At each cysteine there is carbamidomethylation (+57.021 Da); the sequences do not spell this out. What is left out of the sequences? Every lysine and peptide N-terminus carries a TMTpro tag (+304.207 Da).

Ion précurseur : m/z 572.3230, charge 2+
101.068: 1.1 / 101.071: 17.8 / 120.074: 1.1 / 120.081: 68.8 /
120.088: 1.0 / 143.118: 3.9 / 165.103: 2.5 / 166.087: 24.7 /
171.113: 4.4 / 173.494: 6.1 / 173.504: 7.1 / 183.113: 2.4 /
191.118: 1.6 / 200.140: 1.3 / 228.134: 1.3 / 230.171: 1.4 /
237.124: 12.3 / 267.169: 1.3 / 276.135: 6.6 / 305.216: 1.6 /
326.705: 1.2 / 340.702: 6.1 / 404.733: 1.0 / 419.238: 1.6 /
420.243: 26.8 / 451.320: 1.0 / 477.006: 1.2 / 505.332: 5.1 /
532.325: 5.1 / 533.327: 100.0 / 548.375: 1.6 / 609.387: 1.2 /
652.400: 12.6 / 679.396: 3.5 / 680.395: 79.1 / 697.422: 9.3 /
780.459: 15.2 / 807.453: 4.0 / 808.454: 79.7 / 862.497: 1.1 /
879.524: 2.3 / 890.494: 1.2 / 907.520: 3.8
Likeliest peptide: DLFQVAF
Certainty: 0.99
Formula: C49[13C]7H83N9[15N]2O14
Bonds covered: 6 of 6
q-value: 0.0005
Protein: Cytoplasmic dynein 1 heavy chain 1 (Dync1h1, Q9JHU4)
Position in protein: 3860-3866
Protein's organism: Mus musculus
Observed mass: 1142.631 Da
Specificity: one end was not made by the enzyme
Labelled peaks:
101.068: 1.1 "none" / 101.071: 17.8 "imm. Q" / 120.074: 1.1 "none" / 120.081: 68.8 "imm. F" /
120.088: 1.0 "none" / 143.118: 3.9 "internal-VA-CO" / 165.103: 2.5 "none" / 166.087: 24.7 "y1" /
171.113: 4.4 "internal-VA" / 173.494: 6.1 "none" / 173.504: 7.1 "none" / 183.113: 2.4 "none" /
191.118: 1.6 "none" / 200.140: 1.3 "internal-QV-CO" / 228.134: 1.3 "internal-QV" / 230.171: 1.4 "none" /
237.124: 12.3 "y2" / 267.169: 1.3 "none" / 276.135: 6.6 "internal-FQ" / 305.216: 1.6 "intact tag" /
326.705: 1.2 "none" / 340.702: 6.1 "none" / 404.733: 1.0 "none" / 419.238: 1.6 "none" /
420.243: 26.8 "b1" / 451.320: 1.0 "none" / 477.006: 1.2 "none" / 505.332: 5.1 "a2" /
532.325: 5.1 "none" / 533.327: 100.0 "b2" / 548.375: 1.6 "none" / 609.387: 1.2 "none" /
652.400: 12.6 "a3" / 679.396: 3.5 "none" / 680.395: 79.1 "b3" / 697.422: 9.3 "none" /
780.459: 15.2 "a4" / 807.453: 4.0 "none" / 808.454: 79.7 "b4" / 862.497: 1.1 "none" /
879.524: 2.3 "a5" / 890.494: 1.2 "b5-NH3" / 907.520: 3.8 "b5"

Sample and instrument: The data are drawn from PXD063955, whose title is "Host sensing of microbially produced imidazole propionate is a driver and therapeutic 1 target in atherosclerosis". Material from Mus musculus was analysed. Protein cleavage by trypsin. Which instrument and fragmentation? Orbitrap Fusion and HCD.